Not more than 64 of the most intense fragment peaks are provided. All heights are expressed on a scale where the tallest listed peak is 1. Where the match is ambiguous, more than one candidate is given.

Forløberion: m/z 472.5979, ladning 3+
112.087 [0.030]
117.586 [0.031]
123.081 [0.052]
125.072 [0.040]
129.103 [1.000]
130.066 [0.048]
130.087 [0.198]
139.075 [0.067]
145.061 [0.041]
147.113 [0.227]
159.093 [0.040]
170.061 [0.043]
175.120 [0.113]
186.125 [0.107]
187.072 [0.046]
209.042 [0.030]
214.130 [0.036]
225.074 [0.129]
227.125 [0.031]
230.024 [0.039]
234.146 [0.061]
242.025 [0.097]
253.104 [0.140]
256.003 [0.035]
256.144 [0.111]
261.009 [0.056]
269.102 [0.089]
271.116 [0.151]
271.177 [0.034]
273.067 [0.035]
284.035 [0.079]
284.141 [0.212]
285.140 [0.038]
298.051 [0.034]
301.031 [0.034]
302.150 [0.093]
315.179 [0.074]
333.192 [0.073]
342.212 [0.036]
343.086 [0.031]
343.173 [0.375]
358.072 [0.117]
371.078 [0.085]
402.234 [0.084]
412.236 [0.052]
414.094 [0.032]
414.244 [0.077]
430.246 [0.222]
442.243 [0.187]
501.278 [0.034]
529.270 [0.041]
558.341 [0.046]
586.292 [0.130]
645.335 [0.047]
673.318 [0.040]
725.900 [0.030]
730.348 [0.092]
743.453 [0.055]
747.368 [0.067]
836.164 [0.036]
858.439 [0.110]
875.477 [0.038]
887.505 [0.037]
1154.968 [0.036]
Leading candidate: RGEVSGSGKKPWK
Est. probability: 0.99
Modifications: none
Elemental formula: C62H102N20O18
Theoretical neutral mass: 1414.7681 Da
Intensity explained: 55%
Cleavages seen: 11 of 12
Taxon: Nitrospira moscoviensis
Ions assigned: y1-H2O = 129.103 | b3 = 343.173 | y1 = 147.113 | y3 = 430.246 | y1-NH3 = 130.087 | b4 = 442.243 | b6 = 586.292 | b9 = 858.439 | b8 = 730.348 | a4 = 414.244 | a3 = 315.179 | y2 = 333.192 | y6 = 743.453 | y3-H2O = 412.236 | a7 = 645.335 | y4 = 558.341 | b5 = 529.270 | b7 = 673.318 | imm W = 159.093 | b6-NH3 2+ = 285.140 | y8 = 887.505 | b2 = 214.130 | a5 = 501.278 | imm R-NH3 = 112.087

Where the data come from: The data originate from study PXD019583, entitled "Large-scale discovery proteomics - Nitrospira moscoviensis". organism=Nitrospira moscoviensis. Conditions of this sample: strain: M-1; genome: NZ_CP011801.1; material: cells; medium: NOB mineral salts medium with nitrite; setting: membrane bioreactor, steady state; extract: membrane protein fraction (DDM solubilised). Peptides were generated by digestion with trypsin. Measurements were performed with Q Exactive as the instrument.